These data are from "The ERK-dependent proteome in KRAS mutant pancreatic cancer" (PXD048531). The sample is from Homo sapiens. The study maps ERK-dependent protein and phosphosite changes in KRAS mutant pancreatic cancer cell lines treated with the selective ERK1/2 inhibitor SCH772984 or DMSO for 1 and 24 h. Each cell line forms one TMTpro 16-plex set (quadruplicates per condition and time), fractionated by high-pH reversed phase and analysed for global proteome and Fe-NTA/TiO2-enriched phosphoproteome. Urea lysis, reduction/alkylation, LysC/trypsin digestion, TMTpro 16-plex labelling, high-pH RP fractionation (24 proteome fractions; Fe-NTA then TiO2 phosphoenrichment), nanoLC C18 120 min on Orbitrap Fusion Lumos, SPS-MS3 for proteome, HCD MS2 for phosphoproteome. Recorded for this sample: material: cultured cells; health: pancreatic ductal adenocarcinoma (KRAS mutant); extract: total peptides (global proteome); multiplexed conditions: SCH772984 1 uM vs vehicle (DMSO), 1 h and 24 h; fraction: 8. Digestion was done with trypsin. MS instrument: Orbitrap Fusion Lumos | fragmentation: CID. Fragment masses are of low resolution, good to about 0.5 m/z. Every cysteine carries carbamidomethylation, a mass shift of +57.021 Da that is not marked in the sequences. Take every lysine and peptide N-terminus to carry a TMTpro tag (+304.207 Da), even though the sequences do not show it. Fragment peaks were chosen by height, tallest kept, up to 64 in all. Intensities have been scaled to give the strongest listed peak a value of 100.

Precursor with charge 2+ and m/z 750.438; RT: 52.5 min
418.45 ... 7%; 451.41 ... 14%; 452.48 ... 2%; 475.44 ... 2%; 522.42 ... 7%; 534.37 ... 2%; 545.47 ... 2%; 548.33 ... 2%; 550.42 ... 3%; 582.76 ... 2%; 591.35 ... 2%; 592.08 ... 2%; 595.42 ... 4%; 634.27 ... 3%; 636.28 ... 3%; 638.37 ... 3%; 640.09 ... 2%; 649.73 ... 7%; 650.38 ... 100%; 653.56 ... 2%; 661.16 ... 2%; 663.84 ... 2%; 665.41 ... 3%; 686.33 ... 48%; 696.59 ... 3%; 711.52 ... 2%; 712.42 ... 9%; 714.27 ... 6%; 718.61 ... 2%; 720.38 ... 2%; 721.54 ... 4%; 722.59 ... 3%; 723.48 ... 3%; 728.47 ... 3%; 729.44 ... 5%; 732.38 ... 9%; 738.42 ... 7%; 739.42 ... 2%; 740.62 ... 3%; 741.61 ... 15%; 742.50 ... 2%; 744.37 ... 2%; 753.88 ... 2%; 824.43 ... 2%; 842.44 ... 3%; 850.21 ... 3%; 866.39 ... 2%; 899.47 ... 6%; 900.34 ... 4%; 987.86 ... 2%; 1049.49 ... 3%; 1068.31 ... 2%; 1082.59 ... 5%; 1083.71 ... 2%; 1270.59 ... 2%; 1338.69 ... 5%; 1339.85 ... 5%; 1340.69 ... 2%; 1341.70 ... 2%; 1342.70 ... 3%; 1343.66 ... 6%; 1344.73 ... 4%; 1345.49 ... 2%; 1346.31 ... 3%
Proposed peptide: LGYDPQAK - 98%
Modified residues: only the fixed ones
Formula: C56[13C]14H112N12[15N]4O19
Theoretical neutral mass: 1498.8641 Da
Explained intensity: 43%
Backbone bonds with an ion: 5 of 7
Organism: Homo sapiens
Measured neutral mass: 1498.861 Da
Stretches of unproven order: G2-Y3, D4-P5
Ions assigned:
| m/z | ion |
|---|---|
| 418.45 | b1+ |
| 451.41 | y1+ |
| 452.48 | y1+ iso1 |
| 522.42 | y2+ |
| 638.37 | b3+ |
| 650.38 | y3+ |
| 729.44 | y4-H2O+ |
| 741.61 | p-H2O++ |
| 1049.49 | b7+ |
| 1082.59 | y7+ |
| 1083.71 | y7+ iso1 |